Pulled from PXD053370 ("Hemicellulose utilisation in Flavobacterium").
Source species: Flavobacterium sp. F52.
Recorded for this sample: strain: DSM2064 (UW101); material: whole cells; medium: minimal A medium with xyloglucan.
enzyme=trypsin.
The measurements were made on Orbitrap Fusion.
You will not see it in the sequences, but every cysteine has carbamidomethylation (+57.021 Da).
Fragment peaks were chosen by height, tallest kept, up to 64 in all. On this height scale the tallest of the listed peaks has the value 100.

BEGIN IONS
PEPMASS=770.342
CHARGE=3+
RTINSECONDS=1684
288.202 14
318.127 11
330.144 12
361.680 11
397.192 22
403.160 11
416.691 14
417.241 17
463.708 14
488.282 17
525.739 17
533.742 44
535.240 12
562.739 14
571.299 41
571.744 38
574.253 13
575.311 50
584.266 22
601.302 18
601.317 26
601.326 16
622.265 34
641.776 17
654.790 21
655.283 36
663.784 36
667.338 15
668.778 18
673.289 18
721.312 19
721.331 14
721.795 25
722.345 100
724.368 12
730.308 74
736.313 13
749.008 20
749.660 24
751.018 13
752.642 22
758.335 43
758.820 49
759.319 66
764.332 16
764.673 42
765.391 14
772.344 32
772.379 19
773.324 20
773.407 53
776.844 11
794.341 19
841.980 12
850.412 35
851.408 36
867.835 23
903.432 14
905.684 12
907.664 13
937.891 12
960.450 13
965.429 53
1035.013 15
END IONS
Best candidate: YPLHWGGDSETTN[Deamidated]GAM[Oxidation]SAELR (98%)
Molecular formula: C98H145N27O36S | Matched intensity: 58% | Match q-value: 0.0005 | Neutral mass: 2308.004 Da | Order taken from the database: Y1-D8, S9-E10, L20-R21
Annotation: 288.202 (y2 +LR) | 417.241 (y3 +E) | 488.282 (y4 +A) | 575.311 (y5 +S) | 722.345 (y6 +M[Oxidation]) | 361.680 (y6^2) | 397.192 (y7^2 +A) | 850.412 (y8 +G) | 965.429 (y9 +N[Deamidated]) | 533.742 (y10^2 +T) | 584.266 (y11^2 +T) | 463.708 (b8^2) | 571.744 (b10^2 +SE) | 622.265 (b11^2 +T) | 730.308 (b13^2 +TN[Deamidated]) | 758.820 (b14^2 +G) | 794.341 (b15^2 +A) | 867.835 (b16^2 +M[Oxidation]) | 562.739 (b10-18^2) | 663.784 (b12-18^2) | 721.312 (b13-18^2) | 721.795 (b13-17^2) | 937.891 (b18-18^2) | 749.008 (precursor-64^3) | 764.332 (precursor-18^3) | 764.673 (precursor-17^3) | 318.127 (SET internal) | 759.319 (b14^2+i) | 851.408 (y8+i)